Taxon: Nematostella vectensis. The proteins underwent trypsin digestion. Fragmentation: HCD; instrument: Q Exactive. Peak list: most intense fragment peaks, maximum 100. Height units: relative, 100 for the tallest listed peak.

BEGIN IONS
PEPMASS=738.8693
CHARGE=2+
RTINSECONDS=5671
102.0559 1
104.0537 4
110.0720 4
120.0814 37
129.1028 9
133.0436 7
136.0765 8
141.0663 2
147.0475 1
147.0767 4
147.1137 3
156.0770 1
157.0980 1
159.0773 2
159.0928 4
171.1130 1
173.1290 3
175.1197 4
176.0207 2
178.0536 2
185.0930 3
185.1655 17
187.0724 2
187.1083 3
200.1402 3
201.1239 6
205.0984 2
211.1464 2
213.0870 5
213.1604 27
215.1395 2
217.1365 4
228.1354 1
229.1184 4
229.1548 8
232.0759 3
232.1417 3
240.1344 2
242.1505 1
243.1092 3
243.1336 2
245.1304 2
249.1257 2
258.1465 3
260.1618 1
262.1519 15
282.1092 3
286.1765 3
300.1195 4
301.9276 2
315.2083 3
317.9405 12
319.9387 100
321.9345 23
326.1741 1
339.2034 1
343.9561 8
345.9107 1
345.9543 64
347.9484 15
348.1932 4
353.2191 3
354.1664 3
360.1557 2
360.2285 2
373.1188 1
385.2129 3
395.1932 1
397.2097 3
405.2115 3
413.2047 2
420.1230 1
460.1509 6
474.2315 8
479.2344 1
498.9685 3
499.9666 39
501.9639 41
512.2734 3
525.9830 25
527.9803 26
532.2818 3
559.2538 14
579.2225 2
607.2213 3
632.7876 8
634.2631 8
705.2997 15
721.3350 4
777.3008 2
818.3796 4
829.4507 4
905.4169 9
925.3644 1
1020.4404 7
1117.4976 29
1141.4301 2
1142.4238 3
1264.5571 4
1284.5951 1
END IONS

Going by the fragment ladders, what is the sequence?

The 2+ precursor at m/z 738.8693 corresponds to a neutral mass of 1475.724 Da.

Beginning at water plus a proton (19.018), read the y ions from the C-terminus:
y1 175.1197: +156.1019 = R
y2 262.1519: +87.0322 = S
y4 474.2315: +212.0796 = a gap that fits D + P (order open)
y5 634.2631: +160.0316 = C(+57.02)
y6 705.2997: +71.0366 = A
y7 818.3796: +113.0799 = L/I
y8 905.4169: +87.0373 = S
y9 1020.4404: +115.0235 = D
y10 1117.4976: +97.0572 = P
y11 1264.5571: +147.0595 = F
From the last y ion up to MH+: 212.17 = an unresolved gap

Start at 1.007 (a proton) and follow the b series from the N-terminus:
b2 213.1604: +212.1531 = a gap that fits L/I + V (order open)
b3 360.2285: +147.0681 = F

What the steps support is [gap 212.1531]FPDSLAC(+57.02)[gap 212.0796]SR; they leave the rest open. L is written for L/I.

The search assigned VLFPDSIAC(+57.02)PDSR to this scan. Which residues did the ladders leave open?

Gap 212.1531 -> VL (212.152)
Gap 212.0796 -> PD (212.080)
Peptide mass: 1475.708 Da (calculated).

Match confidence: near certain
Annotated peaks: y1 175.1197; y2 262.1519; y4 474.2315; y5 634.2631; y6 705.2997; y7 818.3796; y8 905.4169; y9 1020.4404; y10 1117.4976; y10++ 559.2538; y11 1264.5571; y11++ 632.7876; b2 213.1604; b3 360.2285; y3-NH3 360.1557; b12-H2O 1284.5951; a2 185.1655; int(PDS-H2O) 282.1092; int(PDS) 300.1195; int(C(+57.02)PD) 373.1188; int(PDSI) 413.2047; int(C(+57.02)PDS) 460.1509; immonium F 120.0814; immonium C(cam) 133.0436